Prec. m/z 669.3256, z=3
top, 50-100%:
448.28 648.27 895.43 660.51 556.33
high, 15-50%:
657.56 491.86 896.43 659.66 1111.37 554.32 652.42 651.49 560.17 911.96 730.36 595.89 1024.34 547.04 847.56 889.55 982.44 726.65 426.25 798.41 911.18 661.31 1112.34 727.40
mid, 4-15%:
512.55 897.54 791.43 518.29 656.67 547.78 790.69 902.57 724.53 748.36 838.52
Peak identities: y3 426.25, y4 554.32, y6 798.41, y7 895.43, y7²⁺ 448.28, y8 982.44, y8²⁺ 491.86, b10 1024.34, b10²⁺ 512.55, b11 1111.37, b11²⁺ 556.33, b14²⁺ 726.65, b15²⁺ 790.69, b16²⁺ 847.56, y9-H2O²⁺ 518.29, b12-H2O²⁺ 595.89, b16-H2O²⁺ 838.52, b17-H2O²⁺ 902.57, y7 M+1 896.43, b11 M+1 1112.34
Interpretation: GK(+8)EDEGEEAASPMLQIQR(+10)
Certainty: 90%
PTMs: a heavy SILAC label on K2 and a heavy SILAC label on R18
Chemical formula: C69[13C]12H134N18[15N]6O32S
Monoisotopic mass: 2004.9541 Da
Error: +0.4 ppm
Backbone bonds with an ion: 6 of 17
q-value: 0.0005
Species: Homo sapiens
Order not fixed by the main ion series: G1-A10, M13-L14, Q17-R18

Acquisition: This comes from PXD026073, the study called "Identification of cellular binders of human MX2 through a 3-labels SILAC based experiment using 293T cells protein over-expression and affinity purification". Source species: Homo sapiens. Recorded for this sample: strain: 293T; material: cell lysate; extract: streptavidin affinity purification. Peptides were produced with trypsin as the protease. Note that the instrument was LTQ Orbitrap Velos. MS2 resolution: low (0.5 m/z tolerance).